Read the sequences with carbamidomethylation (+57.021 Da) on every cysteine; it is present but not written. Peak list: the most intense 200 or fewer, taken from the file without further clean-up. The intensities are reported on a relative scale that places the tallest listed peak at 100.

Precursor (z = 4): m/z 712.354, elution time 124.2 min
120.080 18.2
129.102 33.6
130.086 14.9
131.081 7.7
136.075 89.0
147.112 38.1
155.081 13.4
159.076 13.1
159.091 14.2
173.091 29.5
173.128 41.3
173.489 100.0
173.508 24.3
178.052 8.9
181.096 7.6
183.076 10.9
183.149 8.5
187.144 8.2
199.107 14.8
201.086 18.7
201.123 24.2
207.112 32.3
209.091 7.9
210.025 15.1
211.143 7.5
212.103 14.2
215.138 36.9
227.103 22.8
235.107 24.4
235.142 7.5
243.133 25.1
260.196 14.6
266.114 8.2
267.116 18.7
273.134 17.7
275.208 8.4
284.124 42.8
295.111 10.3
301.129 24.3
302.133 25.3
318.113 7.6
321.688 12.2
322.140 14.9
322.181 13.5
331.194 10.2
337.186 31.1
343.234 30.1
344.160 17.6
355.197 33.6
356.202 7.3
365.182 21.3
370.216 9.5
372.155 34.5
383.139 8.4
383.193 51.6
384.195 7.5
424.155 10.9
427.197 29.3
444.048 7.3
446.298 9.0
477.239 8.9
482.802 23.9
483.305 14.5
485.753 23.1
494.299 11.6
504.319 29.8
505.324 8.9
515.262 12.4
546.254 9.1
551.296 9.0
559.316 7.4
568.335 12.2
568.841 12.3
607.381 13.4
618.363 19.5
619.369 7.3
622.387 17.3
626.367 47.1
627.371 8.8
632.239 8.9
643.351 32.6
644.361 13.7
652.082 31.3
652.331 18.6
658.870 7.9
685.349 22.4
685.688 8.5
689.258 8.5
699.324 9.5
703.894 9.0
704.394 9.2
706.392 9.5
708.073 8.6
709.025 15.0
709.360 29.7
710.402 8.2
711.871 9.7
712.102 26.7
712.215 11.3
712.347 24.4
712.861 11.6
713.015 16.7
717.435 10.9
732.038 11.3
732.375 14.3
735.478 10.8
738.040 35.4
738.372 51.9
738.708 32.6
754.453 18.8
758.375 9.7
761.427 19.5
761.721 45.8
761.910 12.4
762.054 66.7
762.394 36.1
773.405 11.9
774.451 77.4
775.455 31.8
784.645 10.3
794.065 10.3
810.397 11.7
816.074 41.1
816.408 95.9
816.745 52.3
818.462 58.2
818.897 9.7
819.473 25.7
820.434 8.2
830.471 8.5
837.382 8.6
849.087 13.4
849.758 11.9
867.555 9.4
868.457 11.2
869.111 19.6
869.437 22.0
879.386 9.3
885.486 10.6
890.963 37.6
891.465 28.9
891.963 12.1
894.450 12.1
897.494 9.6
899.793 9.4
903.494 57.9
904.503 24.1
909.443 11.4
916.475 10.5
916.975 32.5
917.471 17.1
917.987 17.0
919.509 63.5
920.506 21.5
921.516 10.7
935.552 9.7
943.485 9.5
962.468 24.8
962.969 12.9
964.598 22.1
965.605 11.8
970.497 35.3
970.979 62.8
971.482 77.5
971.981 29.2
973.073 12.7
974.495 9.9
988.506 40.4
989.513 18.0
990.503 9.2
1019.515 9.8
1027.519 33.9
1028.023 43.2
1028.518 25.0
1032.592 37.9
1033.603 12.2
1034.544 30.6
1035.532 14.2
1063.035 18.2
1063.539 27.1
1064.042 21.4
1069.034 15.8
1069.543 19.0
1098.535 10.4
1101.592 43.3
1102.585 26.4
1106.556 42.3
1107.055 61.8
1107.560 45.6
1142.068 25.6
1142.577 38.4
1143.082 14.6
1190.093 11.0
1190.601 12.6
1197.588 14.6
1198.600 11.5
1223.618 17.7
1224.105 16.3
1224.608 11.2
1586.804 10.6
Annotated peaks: 147.112 is y1 +K; 343.234 is y3 +PV; 626.367 is y5 +PW; 754.453 is y6 +K; 867.555 is y7 +I; 964.598 is y8 +P; 482.802 is y8++; 568.335 is y10++ +GN; 703.894 is y12++ +RD; 890.963 is y15++ +CVD; 970.979 is y16++ +C; 1027.519 is y17++ +L; 685.349 is y17+++; 1063.035 is y18++ +A; 709.025 is y18+++; 1106.556 is y19++ +S; 738.040 is y19+++; 1142.068 is y20++ +A; 761.721 is y20+++; 1223.618 is y21++ +Y; 816.074 is y21+++; 849.087 is y22+++ +V; 201.086 is b2 +EA; 302.133 is b3 +T; 129.102 is y1-H2O; 130.086 is y1-NH3; 962.468 is y16-NH3++; 183.076 is b2-H2O; 284.124 is b3-H2O; 383.193 is b4-H2O; 546.254 is b5-H2O; 173.091 is a2; 322.140 is YAS internal; 136.075 is imm Y; 159.091 is imm W; 384.195 is b4-H2O M+1; 483.305 is y8++ M+1; 568.841 is y10++ M+1; 627.371 is y5 M+1; 685.688 is y17+++ M+1; 704.394 is y12++ M+1; 709.360 is y18+++ M+1; 738.372 is y19+++ M+1; 738.708 is y19+++ M+2; 762.054 is y20+++ M+1; 762.394 is y20+++ M+2; 816.408 is y21+++ M+1; 816.745 is y21+++ M+2; 891.465 is y15++ M+1; 891.963 is y15++ M+2; 962.969 is y16-NH3++ M+1; 965.605 is y8 M+1; 971.482 is y16++ M+1; 971.981 is y16++ M+2; 1028.023 is y17++ M+1; 1028.518 is y17++ M+2; 1063.539 is y18++ M+1; 1064.042 is y18++ M+2; 1107.055 is y19++ M+1; 1107.560 is y19++ M+2; 1142.577 is y20++ M+1; 1143.082 is y20++ M+2
Putative IDs:
  EATVYASALCCVDRDGNPIKPWPVK, probability 99%
Modifications: only the fixed ones | Formula: C125H196N34O38S2 | Theoretical neutral mass: 2845.3891 Da | Intensity explained: 43% | Cleavages seen: 17 of 24 | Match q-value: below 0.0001 | Protein match: 2'-5'-oligoadenylate synthase 3 (Oas3, Q8VI93) | Residues: 1111-1135 | Protein's organism: Mus musculus | Precursor neutral mass: 2845.387 Da

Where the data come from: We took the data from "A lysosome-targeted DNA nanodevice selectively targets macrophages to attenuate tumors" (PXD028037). Species of origin: Mus musculus. The digest was prepared with trypsin. Acquisition: HCD on Orbitrap Fusion Lumos.